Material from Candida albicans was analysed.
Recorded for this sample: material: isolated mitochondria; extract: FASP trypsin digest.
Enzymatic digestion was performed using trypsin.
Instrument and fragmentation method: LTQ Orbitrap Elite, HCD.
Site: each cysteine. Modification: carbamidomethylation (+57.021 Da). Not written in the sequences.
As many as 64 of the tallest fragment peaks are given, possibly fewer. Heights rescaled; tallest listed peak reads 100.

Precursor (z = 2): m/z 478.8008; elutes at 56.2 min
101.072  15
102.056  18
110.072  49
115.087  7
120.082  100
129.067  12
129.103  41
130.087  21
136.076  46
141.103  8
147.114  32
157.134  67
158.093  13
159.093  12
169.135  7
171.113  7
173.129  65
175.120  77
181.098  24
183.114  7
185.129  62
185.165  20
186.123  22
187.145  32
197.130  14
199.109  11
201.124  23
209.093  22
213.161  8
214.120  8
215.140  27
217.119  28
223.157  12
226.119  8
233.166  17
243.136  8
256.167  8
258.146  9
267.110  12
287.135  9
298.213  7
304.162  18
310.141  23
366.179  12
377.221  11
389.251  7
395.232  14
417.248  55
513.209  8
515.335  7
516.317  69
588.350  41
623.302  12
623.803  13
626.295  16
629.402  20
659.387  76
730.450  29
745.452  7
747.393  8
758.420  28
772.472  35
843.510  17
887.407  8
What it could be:
1. LAIIKENR (95%)
Mods: none; Calculated mass: 955.5815 Da; Mass error: +5.8 ppm; Backbone bonds with an ion: 4 of 7; Protein's organism: Candida albicans; Measured neutral mass: 955.587 Da
Ion assignments:
101.072  15 [?]
102.056  18 [imm. E]
110.072  49 [?]
115.087  7 [?]
120.082  100 [?]
129.067  12 [?]
129.103  41 [?]
130.087  21 [?]
136.076  46 [?]
141.103  8 [?]
147.114  32 [?]
157.134  67 [a2]
158.093  13 [y1-NH3]
159.093  12 [?]
169.135  7 [?]
171.113  7 [?]
173.129  65 [?]
175.120  77 [y1]
181.098  24 [?]
183.114  7 [?]
185.129  62 [b2]
185.165  20 [?]
186.123  22 [?]
187.145  32 [?]
197.130  14 [?]
199.109  11 [?]
201.124  23 [?]
209.093  22 [?]
213.161  8 [?]
214.120  8 [?]
215.140  27 [?]
217.119  28 [?]
223.157  12 [?]
226.119  8 [?]
233.166  17 [?]
243.136  8 [?]
256.167  8 [?]
258.146  9 [?]
267.110  12 [?]
287.135  9 [?]
298.213  7 [b3]
304.162  18 [?]
310.141  23 [?]
366.179  12 [?]
377.221  11 [?]
389.251  7 [?]
395.232  14 [?]
417.248  55 [?]
513.209  8 [?]
515.335  7 [?]
516.317  69 [?]
588.350  41 [?]
623.302  12 [?]
623.803  13 [?]
626.295  16 [?]
629.402  20 [?]
659.387  76 [y5]
730.450  29 [?]
745.452  7 [?]
747.393  8 [?]
758.420  28 [?]
772.472  35 [y6]
843.510  17 [y7]
887.407  8 [?]